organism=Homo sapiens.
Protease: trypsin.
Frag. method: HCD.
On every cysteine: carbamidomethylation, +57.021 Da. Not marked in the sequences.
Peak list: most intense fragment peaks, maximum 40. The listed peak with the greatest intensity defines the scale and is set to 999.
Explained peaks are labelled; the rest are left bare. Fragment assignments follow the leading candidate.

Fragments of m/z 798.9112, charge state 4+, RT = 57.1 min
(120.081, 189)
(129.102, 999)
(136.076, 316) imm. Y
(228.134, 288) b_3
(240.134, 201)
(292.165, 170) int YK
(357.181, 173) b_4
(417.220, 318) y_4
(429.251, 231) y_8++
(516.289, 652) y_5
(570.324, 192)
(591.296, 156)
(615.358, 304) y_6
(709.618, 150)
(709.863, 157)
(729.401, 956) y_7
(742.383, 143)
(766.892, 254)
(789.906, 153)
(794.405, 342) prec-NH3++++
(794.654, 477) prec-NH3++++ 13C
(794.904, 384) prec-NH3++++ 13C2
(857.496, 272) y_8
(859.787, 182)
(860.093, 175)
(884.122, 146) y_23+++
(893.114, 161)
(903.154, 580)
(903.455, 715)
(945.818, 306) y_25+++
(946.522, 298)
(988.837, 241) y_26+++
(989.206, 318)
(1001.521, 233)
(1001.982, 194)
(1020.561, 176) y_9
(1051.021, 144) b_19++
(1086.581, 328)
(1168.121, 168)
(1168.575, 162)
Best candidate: GAVEKGEELSCEERNLLSVAYKNVVGGQR selected as M+1 0.85
Elemental formula: C134H223N41O47S
Share of listed intensity explained: 49%
Bond coverage: 10 of 28
Protein: 14-3-3 protein sigma (SFN, P31947)